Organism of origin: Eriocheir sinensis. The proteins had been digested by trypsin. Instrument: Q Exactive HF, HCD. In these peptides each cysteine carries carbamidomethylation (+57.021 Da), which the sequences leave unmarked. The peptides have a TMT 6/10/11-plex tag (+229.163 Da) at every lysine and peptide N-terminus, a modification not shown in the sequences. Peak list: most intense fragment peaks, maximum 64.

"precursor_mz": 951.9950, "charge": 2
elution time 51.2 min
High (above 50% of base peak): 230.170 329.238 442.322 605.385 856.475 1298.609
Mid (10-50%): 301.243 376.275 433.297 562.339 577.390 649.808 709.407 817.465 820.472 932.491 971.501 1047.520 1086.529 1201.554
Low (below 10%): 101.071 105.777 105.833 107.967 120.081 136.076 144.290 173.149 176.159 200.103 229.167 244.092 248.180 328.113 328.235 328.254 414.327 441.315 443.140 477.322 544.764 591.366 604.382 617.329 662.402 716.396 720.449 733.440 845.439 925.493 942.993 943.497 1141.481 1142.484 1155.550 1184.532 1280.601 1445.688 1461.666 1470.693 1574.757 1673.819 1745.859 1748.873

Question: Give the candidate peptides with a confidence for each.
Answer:
#1 VLYPN(+0.98)DN(+0.98)FFEGK: 0.99

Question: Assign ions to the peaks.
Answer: [(120.081, "F immonium"), (136.076, "Y immonium"), (230.170, "cleaved tag"), (301.243, "a1+"), (328.113, "internal PN(+0.98)D"), (329.238, "b1+"), (376.275, "y1+"), (414.327, "a2+"), (433.297, "y2+"), (442.322, "b2+"), (443.140, "internal PN(+0.98)DN(+0.98)"), (562.339, "y3+"), (577.390, "a3+"), (605.385, "b3+"), (649.808, "y9++"), (709.407, "y4+"), (817.465, "b5+"), (856.475, "y5+"), (932.491, "b6+"), (942.993, "precursor-H2O++"), (943.497, "precursor-H2O++ isotope"), (971.501, "y6+"), (1047.520, "b7+"), (1086.529, "y7+"), (1184.532, "y8-NH3+"), (1201.554, "y8+"), (1280.601, "y9-H2O+"), (1298.609, "y9+"), (1461.666, "y10+"), (1470.693, "b10+"), (1574.757, "y11+")]

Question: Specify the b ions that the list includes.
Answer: b1, b2, b3, b5, b6, b7 and b10.

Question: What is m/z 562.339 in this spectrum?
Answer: m/z 562.339 corresponds to y3+, i.e. the last 3 residues (EGK), charge 1+.

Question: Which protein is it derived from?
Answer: Glycogen phosphorylase, muscle form (PYGM, P00489, Oryctolagus cuniculus), residues 279 to 290.